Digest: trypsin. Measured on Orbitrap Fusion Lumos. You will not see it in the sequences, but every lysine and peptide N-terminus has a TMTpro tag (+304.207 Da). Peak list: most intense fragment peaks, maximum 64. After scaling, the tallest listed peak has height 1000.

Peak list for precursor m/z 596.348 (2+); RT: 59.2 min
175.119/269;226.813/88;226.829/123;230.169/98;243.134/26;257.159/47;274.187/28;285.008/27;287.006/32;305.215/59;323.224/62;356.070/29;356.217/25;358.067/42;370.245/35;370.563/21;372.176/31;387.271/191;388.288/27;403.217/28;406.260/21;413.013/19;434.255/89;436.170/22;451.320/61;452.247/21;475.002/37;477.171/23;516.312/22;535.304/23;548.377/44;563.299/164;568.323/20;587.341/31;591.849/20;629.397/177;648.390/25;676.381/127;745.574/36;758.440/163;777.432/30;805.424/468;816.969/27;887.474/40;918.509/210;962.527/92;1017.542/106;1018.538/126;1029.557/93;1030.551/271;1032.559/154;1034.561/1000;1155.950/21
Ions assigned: y1 = 175.119, y2 = 274.187, y3 = 387.271, y4 = 516.312, y5 = 629.397, y6 = 758.440, b1 = 434.255, b2 = 563.299, b3 = 676.381, b4 = 805.424, b5 = 918.509, y2-17 = 257.159, y3-17 = 370.245, a1 = 406.260, a2 = 535.304, a3 = 648.390, a4 = 777.432, p-18^2+ = 587.341, int EL = 243.134, int LEL = 356.217, int ELE = 372.176, whole tag = 305.215
Top hit: EELELVR
Certainty: 0.99
PTMs: only the fixed ones
Formula: C46[13C]7H91N11[15N]2O17
Calculated monoisotopic mass: 1190.6831 Da
Cleavages seen: 6 of 6
Neutral mass: 1190.681 Da
Order taken from the database: none